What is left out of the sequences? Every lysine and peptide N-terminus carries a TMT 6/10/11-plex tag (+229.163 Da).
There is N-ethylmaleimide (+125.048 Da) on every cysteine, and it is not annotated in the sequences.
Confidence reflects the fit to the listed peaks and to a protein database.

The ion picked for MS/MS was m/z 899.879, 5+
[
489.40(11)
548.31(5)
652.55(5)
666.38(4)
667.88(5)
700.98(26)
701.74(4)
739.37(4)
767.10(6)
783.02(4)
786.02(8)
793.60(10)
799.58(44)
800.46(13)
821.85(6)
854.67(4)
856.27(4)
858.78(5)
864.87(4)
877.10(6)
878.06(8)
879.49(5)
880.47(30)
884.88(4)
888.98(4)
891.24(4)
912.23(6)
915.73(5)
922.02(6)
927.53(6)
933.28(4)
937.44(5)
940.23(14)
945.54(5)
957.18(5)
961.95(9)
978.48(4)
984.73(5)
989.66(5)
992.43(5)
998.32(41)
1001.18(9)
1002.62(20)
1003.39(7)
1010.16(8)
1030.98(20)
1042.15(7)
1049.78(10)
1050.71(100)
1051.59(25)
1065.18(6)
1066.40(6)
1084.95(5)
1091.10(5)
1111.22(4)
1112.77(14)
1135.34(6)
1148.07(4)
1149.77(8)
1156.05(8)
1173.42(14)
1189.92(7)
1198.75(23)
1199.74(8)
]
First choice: LPEKEPACTYGNNVPLS(ph)PVDGSNKNPAASYLK
Confidence: 0.90
PTMs: phosphorylation on S17
Elemental formula: C186[13C]16H321N44[15N]4O62PS
Share of listed intensity explained: 37%
Backbone bonds with an ion: 7 of 31
Source protein: Cordon-bleu protein-like 1 (Cobll1, Q3UMF0)
Species: Mus musculus
Precursor neutral mass: 4494.359 Da
Interpreted peaks: 489.40 y2, 652.55 y3, 739.37 y4, 793.60 y5-NH3 or y18-H2O+++, 799.58 y18+++, 880.47 p-H3PO4^5, 978.48 y7, 1001.18 b13++, 1050.71 b14++, 1149.77 y18-H3PO4++, 1156.05 b16++, 1198.75 y18++

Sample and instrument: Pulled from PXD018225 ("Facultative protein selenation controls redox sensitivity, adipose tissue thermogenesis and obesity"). The biological material was derived from Mus musculus. The proteins were cleaved with trypsin. Peptides were fragmented with CID and the spectra were recorded on LTQ Orbitrap Velos. Fragments were measured at unit resolution, so match them within 0.5 m/z.